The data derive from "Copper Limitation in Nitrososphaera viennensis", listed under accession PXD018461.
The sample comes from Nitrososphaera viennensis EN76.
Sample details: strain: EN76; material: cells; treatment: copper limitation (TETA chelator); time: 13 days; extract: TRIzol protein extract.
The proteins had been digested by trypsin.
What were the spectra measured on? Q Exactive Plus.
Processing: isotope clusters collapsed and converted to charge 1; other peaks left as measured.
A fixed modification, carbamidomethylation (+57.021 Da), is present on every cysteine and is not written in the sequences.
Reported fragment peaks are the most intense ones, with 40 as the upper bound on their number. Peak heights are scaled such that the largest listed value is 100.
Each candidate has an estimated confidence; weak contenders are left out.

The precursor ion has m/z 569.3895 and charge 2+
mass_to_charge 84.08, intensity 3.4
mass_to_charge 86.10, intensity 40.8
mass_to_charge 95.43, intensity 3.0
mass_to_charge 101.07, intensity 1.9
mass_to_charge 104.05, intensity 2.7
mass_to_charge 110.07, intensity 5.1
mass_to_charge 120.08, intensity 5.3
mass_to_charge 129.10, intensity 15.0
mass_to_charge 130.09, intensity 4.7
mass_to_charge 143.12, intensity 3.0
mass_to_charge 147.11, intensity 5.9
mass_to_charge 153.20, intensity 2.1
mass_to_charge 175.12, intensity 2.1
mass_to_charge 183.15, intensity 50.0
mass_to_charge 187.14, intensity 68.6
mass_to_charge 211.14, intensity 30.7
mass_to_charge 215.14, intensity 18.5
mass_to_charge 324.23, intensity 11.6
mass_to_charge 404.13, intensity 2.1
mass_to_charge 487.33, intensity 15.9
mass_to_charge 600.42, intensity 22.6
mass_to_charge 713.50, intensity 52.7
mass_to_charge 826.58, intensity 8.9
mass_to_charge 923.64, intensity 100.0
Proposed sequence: TLPILLALRK
Confidence: 99%
PTMs: none | Elemental formula: C54H100N14O12 | Theoretical neutral mass: 1136.7645 Da | Mass error: -0.1 ppm | Matched intensity: 94% | Cleavages seen: 6 of 9 | Source protein: Geranylgeranyl pyrophosphate synthase (gds, A0A060HP95) | Position in protein: 248-257 | Organism: Nitrososphaera viennensis | Observed mass: 1136.764 Da | Order not shown by the fragments: T1-L2, A7-R9
Annotation: 84.08 immonium K-NH3, 86.10 immonium L/I, 129.10 y1-H2O, 130.09 y1-NH3, 147.11 y1, 183.15 internal LP-CO, 187.14 a2, 211.14 internal LP, 215.14 b2, 324.23 internal LPI, 487.33 y4, 600.42 y5, 713.50 y6, 826.58 y7, 923.64 y8